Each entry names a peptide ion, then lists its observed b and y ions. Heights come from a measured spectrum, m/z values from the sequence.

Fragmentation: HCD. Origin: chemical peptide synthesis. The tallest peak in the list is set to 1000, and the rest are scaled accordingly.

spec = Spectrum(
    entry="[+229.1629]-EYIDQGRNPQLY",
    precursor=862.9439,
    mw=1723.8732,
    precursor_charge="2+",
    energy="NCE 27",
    peakList=[(750.387, 1000, "b4"), (975.501, 824, "y8"), (772.407, 706, "b11^2"), (715.865, 588, "b10^2"), (603.309, 353, "b8^2"), (359.213, 235, "b1"), (522.276, 177, "b2"), (635.360, 177, "b3"), (1090.528, 177, "y9"), (1366.675, 177, "y11"), (520.277, 118, "y4"), (546.288, 118, "b7^2"), (847.442, 118, "y7"), (878.446, 118, "b5"), (1203.612, 118, "y10"), (1091.568, 59, "b7"), (1205.611, 59, "b8")]
)

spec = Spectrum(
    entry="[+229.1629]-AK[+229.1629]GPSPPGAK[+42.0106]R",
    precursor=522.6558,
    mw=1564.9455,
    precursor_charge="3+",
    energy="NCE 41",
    peakList=[(450.289, 1000, "b5^2"), (175.119, 910, "y1"), (667.389, 640, "y6"), (570.336, 630, "y5"), (575.853, 430, "b8^2"), (358.247, 410, "b3^2"), (611.371, 290, "b9^2"), (633.380, 260, "y10^2"), (908.495, 260, "y9"), (301.207, 230, "b1"), (329.736, 220, "b2^2"), (696.424, 200, "b10^2"), (334.198, 190, "y6^2"), (851.473, 160, "y8"), (899.571, 160, "b5"), (473.283, 150, "y4"), (754.421, 130, "y7"), (715.487, 90, "b3"), (285.672, 80, "y5^2"), (498.816, 80, "b6^2"), (658.465, 80, "b2"), (406.773, 70, "b4^2"), (416.262, 60, "y3")]
)

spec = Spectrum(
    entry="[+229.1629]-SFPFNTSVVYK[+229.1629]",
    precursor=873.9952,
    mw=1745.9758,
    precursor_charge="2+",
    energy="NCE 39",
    peakList=[(317.202, 1000, "b1"), (464.271, 680, "b2"), (539.339, 500, "y2"), (376.276, 460, "y1"), (638.407, 320, "y3"), (824.508, 120, "y5"), (822.435, 100, "b5"), (737.476, 90, "y4"), (1010.514, 90, "b7"), (708.392, 80, "b4"), (1283.720, 80, "y9"), (925.556, 60, "y6"), (1109.583, 60, "b8"), (923.482, 50, "b6"), (1039.599, 50, "y7"), (561.323, 40, "b3"), (1208.651, 40, "b9"), (1186.667, 20, "y8")]
)

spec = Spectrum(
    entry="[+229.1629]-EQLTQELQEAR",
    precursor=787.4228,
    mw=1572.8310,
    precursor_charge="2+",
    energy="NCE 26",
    peakList=[(246.156, 1000, "y2"), (958.504, 670, "b6"), (1328.690, 640, "b9"), (359.213, 500, "b1"), (616.341, 490, "y5"), (1215.633, 470, "y10"), (175.119, 440, "y1"), (1071.588, 430, "b7"), (974.490, 420, "y8"), (600.355, 410, "b3"), (487.271, 400, "b2"), (1087.574, 340, "y9"), (1199.647, 290, "b8"), (1399.727, 270, "b10"), (701.403, 260, "b4"), (829.462, 240, "b5"), (873.442, 190, "y7"), (745.384, 140, "y6"), (503.257, 80, "y4"), (375.199, 60, "y3")]
)

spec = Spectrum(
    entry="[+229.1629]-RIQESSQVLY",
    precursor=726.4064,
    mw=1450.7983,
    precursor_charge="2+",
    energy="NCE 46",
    peakList=[(930.521, 1000, "b6"), (529.793, 568, "b7^2"), (1058.579, 568, "b7"), (386.271, 516, "b1"), (756.457, 421, "b4"), (422.248, 368, "b5^2"), (465.764, 368, "b6^2"), (499.355, 368, "b2"), (182.081, 316, "y1"), (843.489, 305, "b5"), (627.414, 137, "b3"), (295.165, 105, "y2")]
)

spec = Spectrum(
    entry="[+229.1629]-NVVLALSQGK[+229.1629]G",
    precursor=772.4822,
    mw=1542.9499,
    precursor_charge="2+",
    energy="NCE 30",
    peakList=[(542.350, 1000, "b3"), (443.282, 720, "b2"), (705.409, 650, "y5"), (726.471, 610, "b5"), (655.434, 560, "b4"), (889.530, 530, "y7"), (1002.615, 510, "y8"), (734.966, 460, "b10^2"), (818.493, 400, "y6"), (344.213, 350, "b1"), (1101.683, 330, "y9"), (490.319, 270, "y3"), (839.555, 250, "b6"), (926.587, 200, "b7"), (618.377, 110, "y4")]
)

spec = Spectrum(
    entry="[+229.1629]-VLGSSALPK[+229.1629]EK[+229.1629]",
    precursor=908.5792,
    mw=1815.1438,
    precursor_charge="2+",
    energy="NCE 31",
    peakList=[(959.629, 1000, "y4"), (857.529, 730, "b7"), (329.239, 480, "b1"), (744.445, 420, "b6"), (1487.920, 400, "y10"), (442.323, 340, "b2"), (1374.836, 300, "y9"), (376.276, 290, "y1"), (1072.713, 200, "y5"), (673.408, 160, "b5"), (1143.750, 160, "y6"), (720.945, 130, "b10^2"), (499.344, 110, "b3"), (1230.782, 110, "y7"), (586.376, 100, "b4"), (1317.814, 80, "y8"), (615.895, 70, "y7^2"), (1440.883, 60, "b10")]
)

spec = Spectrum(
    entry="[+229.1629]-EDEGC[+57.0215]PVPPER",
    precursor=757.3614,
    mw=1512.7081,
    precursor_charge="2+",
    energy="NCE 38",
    peakList=[(498.267, 1000, "y4"), (175.119, 876, "y1"), (474.240, 763, "b2"), (820.334, 691, "b5"), (1016.456, 577, "b7"), (1040.483, 351, "y9"), (359.213, 299, "b1"), (694.388, 289, "y6"), (911.440, 268, "y8"), (603.282, 258, "b3"), (917.387, 206, "b6"), (660.304, 196, "b4"), (401.214, 144, "y3"), (1155.510, 144, "y10"), (1339.604, 72, "b10"), (854.419, 52, "y7"), (304.162, 31, "y2"), (597.336, 31, "y5"), (1113.508, 10, "b8")]
)

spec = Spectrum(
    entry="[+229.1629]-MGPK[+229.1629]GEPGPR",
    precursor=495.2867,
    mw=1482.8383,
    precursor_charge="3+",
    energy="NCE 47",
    peakList=[(426.246, 1000, "y4"), (175.119, 290, "y1"), (529.807, 290, "b6^2"), (418.232, 250, "b2"), (361.211, 190, "b1"), (465.286, 160, "b5^2"), (562.325, 90, "y9^2"), (436.775, 80, "b4^2"), (606.844, 80, "b8^2"), (578.333, 70, "b7^2"), (272.172, 60, "y2"), (612.310, 60, "y6"), (329.193, 50, "y3"), (533.814, 50, "y8^2"), (655.371, 40, "b9^2")]
)

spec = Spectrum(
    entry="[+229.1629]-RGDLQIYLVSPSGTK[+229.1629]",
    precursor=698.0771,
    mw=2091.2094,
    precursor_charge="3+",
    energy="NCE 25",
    peakList=[(687.901, 1000, "b10^2"), (644.385, 838, "b9^2"), (718.430, 784, "y5"), (594.851, 757, "b8^2"), (805.462, 514, "y6"), (359.718, 406, "y5^2"), (538.309, 378, "b7^2"), (403.234, 243, "y6^2"), (904.530, 162, "y7"), (621.377, 135, "y4"), (456.777, 108, "b6^2"), (534.345, 81, "y3"), (1188.694, 81, "b8"), (1287.762, 81, "b9"), (1374.794, 81, "b10"), (279.664, 54, "b3^2"), (400.235, 54, "b5^2"), (779.943, 54, "b12^2"), (1017.614, 54, "y8"), (1075.610, 54, "b7"), (376.276, 27, "y1"), (477.323, 27, "y2"), (912.546, 27, "b6")]
)

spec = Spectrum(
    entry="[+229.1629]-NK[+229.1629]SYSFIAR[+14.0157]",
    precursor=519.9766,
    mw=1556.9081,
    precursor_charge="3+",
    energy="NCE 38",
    peakList=[(593.337, 1000, "b6^2"), (519.803, 930, "b5^2"), (189.135, 920, "y1"), (649.879, 460, "b7^2"), (685.398, 280, "b8^2"), (476.287, 210, "b4^2"), (607.356, 200, "y5"), (394.755, 150, "b3^2"), (607.858, 150, "y8^2"), (344.213, 140, "b1"), (857.452, 140, "y7"), (351.239, 110, "b2^2"), (770.420, 100, "y6"), (260.172, 60, "y2"), (373.256, 60, "y3"), (1185.667, 20, "b6")]
)

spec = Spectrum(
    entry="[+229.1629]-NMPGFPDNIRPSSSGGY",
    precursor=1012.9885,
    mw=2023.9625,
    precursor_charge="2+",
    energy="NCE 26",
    peakList=[(475.254, 1000, "b2"), (1037.501, 750, "y10"), (344.213, 500, "b1"), (776.396, 500, "b5"), (988.476, 500, "b7"), (686.356, 250, "b10^2"), (1550.723, 250, "y15")]
)

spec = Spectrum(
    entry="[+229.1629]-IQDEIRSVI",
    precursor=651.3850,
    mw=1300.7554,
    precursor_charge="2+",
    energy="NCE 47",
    peakList=[(586.340, 1000, "b3"), (715.382, 780, "b4"), (343.254, 430, "b1"), (716.430, 310, "y6"), (474.303, 300, "y4"), (587.388, 290, "y5"), (471.313, 260, "b2"), (828.466, 150, "b5"), (231.170, 130, "y2"), (492.787, 100, "b6^2"), (959.516, 80, "y8"), (132.102, 70, "y1"), (831.457, 50, "y7"), (536.303, 20, "b7^2")]
)

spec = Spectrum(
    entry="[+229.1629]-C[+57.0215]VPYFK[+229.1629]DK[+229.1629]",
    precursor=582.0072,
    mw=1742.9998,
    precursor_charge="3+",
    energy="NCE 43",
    peakList=[(390.201, 1000, "b1"), (376.276, 450, "y1"), (489.269, 330, "b2"), (628.376, 250, "y6^2"), (491.303, 140, "y2"), (498.318, 50, "y4^2"), (749.385, 50, "b4"), (677.910, 40, "y7^2"), (684.873, 40, "b7^2"), (1255.745, 40, "y6"), (579.850, 30, "y5^2"), (424.784, 20, "y3^2"), (848.561, 20, "y3"), (896.454, 20, "b5"), (995.629, 20, "y4"), (586.322, 10, "b3")]
)